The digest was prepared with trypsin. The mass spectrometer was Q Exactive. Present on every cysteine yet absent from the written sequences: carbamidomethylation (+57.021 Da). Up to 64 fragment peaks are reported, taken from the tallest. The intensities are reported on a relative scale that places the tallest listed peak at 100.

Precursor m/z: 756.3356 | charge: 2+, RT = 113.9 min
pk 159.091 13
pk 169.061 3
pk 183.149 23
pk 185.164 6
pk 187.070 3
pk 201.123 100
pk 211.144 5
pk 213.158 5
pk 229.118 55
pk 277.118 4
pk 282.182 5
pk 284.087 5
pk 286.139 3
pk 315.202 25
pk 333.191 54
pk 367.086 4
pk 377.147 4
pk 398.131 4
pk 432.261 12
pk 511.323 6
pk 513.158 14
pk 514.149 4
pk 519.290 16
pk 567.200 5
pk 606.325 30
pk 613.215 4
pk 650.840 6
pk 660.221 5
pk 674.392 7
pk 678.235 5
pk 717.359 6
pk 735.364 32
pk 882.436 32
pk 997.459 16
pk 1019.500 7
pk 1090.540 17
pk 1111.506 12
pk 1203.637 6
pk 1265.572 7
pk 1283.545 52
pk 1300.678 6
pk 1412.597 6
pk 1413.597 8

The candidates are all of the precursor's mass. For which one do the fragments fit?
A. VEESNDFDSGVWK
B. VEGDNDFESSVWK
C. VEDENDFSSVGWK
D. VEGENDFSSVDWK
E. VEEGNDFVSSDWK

B
Matched b and y fragment ions: 5 for A, 12 for B, 4 for C, 5 for D and 4 for E.

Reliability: 0.99
Interpreted peaks:
333.191: y2
432.261: y3
519.290: y4
606.325: y5
735.364: y6
882.436: y7
997.459: y8
1111.506: y9
1283.545: y11
1412.597: y12
229.118: b2
286.139: b3
717.359: y6-H2O
613.215: b6-NH3
201.123: a2
169.061: int. EG-H2O
187.070: int. EG
277.118: int. FE
377.147: int. NDF
159.091: imm(W)
1413.597: y12 M+1